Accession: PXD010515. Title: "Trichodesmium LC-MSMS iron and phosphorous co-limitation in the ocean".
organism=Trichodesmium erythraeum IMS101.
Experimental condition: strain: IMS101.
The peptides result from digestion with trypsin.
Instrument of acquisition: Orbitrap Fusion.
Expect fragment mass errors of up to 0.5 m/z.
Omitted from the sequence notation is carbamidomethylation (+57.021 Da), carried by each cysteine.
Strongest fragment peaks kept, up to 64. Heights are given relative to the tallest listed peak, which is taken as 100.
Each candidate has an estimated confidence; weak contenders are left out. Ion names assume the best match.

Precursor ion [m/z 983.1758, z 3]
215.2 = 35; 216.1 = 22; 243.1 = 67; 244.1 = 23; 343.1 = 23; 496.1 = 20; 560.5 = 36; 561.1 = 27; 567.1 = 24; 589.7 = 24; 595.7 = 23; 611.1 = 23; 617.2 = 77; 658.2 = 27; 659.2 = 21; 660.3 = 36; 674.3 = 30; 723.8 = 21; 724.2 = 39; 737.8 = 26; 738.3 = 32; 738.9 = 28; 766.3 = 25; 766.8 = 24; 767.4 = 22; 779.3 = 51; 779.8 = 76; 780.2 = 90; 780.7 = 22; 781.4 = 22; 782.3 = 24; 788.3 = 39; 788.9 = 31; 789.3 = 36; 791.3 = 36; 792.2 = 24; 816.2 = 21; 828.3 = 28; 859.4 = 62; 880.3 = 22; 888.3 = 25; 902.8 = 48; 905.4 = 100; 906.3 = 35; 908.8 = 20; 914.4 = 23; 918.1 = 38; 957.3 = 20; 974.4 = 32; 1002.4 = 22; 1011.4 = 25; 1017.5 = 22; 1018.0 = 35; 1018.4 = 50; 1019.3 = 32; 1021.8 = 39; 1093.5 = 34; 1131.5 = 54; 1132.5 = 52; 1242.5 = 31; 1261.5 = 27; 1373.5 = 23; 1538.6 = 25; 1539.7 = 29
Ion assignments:
791.3	y7
905.4	y8 +N
1018.4	y9 +I
1131.5	y10 +L
243.1	b2 +IE
880.3	b8
1017.5	b9 +H
617.2	b11++ +TD
738.3	b13++ +LQ
788.3	b14++ +T
908.8	b16++ +LQ
1021.8	b18++ +LI
888.3	y8-NH3
1242.5	y11-NH3
779.3	b14-H2O++
215.2	a2
906.3	y8 M+1
1019.3	y9 M+1
Top hit: IEISSHNVHTDLQTLQLINSNQDSLK
Confidence in the match: 90%
Not ruled out: none
Modifications: none
Molecular formula: C125H207N37O45
Calculated monoisotopic mass: 2946.5047 Da
Protein match: O-methyltransferase, family 2 (Tery_3121, Q10ZS1)
Location: 5-30